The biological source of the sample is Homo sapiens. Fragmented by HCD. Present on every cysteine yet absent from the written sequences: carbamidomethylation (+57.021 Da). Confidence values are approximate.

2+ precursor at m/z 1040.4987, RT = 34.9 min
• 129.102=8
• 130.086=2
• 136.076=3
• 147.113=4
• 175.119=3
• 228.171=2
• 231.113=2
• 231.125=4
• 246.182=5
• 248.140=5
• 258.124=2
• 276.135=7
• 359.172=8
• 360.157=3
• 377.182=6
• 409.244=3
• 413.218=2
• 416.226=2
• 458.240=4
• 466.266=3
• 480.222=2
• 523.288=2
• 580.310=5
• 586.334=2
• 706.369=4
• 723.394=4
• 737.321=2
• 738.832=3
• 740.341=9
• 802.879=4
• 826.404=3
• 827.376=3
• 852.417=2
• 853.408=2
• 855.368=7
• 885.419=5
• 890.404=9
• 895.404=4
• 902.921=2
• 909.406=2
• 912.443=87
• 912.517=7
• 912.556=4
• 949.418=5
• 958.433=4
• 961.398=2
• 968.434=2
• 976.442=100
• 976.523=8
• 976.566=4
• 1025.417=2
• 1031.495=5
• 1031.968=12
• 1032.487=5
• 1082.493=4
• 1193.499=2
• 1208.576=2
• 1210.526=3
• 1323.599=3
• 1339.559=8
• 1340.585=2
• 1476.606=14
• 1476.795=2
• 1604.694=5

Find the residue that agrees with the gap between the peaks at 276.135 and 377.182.
Gap: 101.047 | Match: threonine (T) | Residue mass: 101.048

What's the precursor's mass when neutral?
It comes to 2078.983 Da, via (m/z − 1.00728) × 2.

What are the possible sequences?
QFTVKHEQNIDCGGGYVK
Probability: 99%

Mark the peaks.
y1 at 147.113; y2 at 246.182; y3 at 409.244; y4 at 466.266; y5 at 523.288; y6 at 580.310; y7 at 740.341; y8 at 855.368; y10 at 1082.493; y13²⁺ at 738.832; y14²⁺ at 802.879; y15²⁺ at 852.417; b2 at 276.135; b3 at 377.182; y1-H2O at 129.102; y1-NH3 at 130.086; y2-H2O at 228.171; b2-H2O at 258.124; b3-H2O at 359.172; b3-NH3 at 360.157; b4-H2O at 458.240; b5-H2O at 586.334; b6-H2O at 723.394; b15-H2O²⁺ at 827.376; b16-NH3²⁺ at 909.406; a2 at 248.140; precursor-H2O²⁺ at 1031.495; immonium Y at 136.076

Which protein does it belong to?
Calreticulin (CALR, P27797), residues 94 to 111.

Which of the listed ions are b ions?
b2 and b3.

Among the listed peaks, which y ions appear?
y1, y2, y3, y4, y5, y6, y7, y8, y10, y13, y14 and y15.

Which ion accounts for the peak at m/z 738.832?
At m/z 738.832 the ion is y13²⁺, which denotes the last 13 residues (HEQNIDCGGGYVK), charge 2+.